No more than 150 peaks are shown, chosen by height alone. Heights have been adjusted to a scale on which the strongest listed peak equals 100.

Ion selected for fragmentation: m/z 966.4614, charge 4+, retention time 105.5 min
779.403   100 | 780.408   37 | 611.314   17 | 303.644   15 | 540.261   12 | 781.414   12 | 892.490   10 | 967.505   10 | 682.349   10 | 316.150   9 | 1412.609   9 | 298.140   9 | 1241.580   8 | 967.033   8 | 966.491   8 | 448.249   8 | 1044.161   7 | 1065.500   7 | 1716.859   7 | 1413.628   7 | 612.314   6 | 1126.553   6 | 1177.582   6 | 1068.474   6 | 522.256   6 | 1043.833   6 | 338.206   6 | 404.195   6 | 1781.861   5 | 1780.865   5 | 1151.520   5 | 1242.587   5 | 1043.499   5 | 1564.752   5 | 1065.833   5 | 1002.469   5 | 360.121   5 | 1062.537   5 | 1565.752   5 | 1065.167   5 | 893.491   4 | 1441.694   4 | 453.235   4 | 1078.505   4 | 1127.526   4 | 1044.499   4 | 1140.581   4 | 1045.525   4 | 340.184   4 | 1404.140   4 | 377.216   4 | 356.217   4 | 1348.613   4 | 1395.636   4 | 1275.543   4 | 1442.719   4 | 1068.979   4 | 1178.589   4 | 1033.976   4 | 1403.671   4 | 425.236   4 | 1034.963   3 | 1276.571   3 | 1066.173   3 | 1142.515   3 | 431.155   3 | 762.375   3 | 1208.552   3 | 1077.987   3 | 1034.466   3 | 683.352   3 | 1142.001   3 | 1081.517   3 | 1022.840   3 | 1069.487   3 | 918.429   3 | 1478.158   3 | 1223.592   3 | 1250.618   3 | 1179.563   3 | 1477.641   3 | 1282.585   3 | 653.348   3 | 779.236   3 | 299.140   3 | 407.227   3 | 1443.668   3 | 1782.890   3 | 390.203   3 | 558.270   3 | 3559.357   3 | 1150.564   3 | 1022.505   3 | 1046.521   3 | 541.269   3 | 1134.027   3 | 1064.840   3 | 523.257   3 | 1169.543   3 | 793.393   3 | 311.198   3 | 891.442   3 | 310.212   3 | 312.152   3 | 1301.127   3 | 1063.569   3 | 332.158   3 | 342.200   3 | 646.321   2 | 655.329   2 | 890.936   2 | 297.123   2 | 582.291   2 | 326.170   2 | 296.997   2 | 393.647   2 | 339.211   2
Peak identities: 298.14 internal LDS-H2O, 299.14 internal LDS-H2O M+1, 316.15 internal LDS, 332.16 internal PAY, 338.21 b3-H2O, 339.21 b3-H2O M+1, 340.18 internal PEL, 342.20 internal LLD, 356.22 b3, 360.12 internal PM(+15.99)D, 377.22 y3, 390.20 y7 2+, 431.16 internal PM(+15.99)DA, 448.25 y4, 453.24 b4-H2O, 540.26 b5-H2O, 541.27 b5-H2O M+1, 558.27 b5, 611.31 y5, 612.31 y5 M+1, 653.35 b6-H2O, 655.33 internal PELTVD, 682.35 y6, 683.35 y6 M+1, 762.38 y7-NH3, 779.40 y7, 780.41 y7 M+1, 781.41 y7 M+2, 890.94 y16 2+, 891.44 y16 2+ M+1, 892.49 y8, 893.49 y8 M+1, 1022.51 y9-NH3, 1064.84 y28 3+, 1065.17 y28 3+ M+1, 1065.50 y28 3+ M+2, 1065.83 y28 3+ M+3, 1081.52 b19-H2O 2+, 1126.55 y10, 1177.58 y11-CH4SO, 1178.59 y11-CH4SO M+1, 1241.58 y11, 1242.59 y11 M+1, 1403.67 b25-H2O 2+, 1441.69 y13, 1780.87 y16, 1781.86 y16 M+1
Leading candidate: ELLDSLPM(+15.99)DAYTHGC(+57.02)ILHPELTVDSM(+15.99)IPAYATTR [90%]
Mods: oxidation on M8, carbamidomethylation on C15 and oxidation on M26
Formula: C168H264N42O56S3
Calculated monoisotopic mass: 3861.8263 Da
Share of listed intensity explained: 56%
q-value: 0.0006
Neutral mass: 3861.816 Da
Residues the ladder does not order: E1-L3, D4-S5, P7-H18, P19-L21, T22-V23, S25-M26, T32-R34

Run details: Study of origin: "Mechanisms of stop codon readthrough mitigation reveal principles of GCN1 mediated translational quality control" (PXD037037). Species listed for the study: Caenorhabditis elegans and Homo sapiens. Digestion protease: trypsin. Fragmentation: HCD; instrument: Q Exactive HF.